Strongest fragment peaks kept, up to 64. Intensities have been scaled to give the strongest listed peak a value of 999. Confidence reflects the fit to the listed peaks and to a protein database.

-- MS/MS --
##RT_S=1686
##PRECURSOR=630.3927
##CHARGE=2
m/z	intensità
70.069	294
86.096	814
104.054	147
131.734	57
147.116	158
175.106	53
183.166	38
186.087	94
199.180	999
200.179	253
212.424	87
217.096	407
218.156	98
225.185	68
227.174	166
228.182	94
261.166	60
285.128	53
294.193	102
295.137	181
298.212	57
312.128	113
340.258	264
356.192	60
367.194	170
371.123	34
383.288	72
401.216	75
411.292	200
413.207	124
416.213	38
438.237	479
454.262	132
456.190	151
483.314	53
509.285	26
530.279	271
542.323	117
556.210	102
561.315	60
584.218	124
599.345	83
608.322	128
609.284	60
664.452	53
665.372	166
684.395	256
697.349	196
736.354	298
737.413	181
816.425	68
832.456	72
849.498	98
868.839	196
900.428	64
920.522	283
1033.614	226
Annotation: y1 +K (147.116), y2 +F (294.193), y4 +SG (438.237), y6 +GL (608.322), y7 +G (665.372), y9 +LA (849.498), y10 +A (920.522), y11 +L (1033.614), b2 +LI (227.174), b3 +L (340.258), b4 +A (411.292), y9-NH3 (832.456), a2 (199.180), internal AGG (186.087), internal ILA (298.212), immonium L/I (86.096)
Ranking: {"LILALAGGLSGFK": "99%"}
Mods: none
Monoisotopic mass: 1258.7649 Da
Precursor error: +4.7 ppm
Backbone bonds with an ion: 8 of 12
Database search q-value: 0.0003
Source protein: malate dehydrogenase (LOC725281, A0A7M7ILM9)
Residues: 302-314
Organism: Apis mellifera
Observed mass: 1258.771 Da

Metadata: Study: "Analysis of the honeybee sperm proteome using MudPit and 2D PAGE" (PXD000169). Sample: Apis mellifera. The sample: material: sperm; time: adult male, 2-3 weeks after emergence; method: MudPIT, strong cation exchange then C18, Agilent QTOF. Peptides were generated by digestion with trypsin.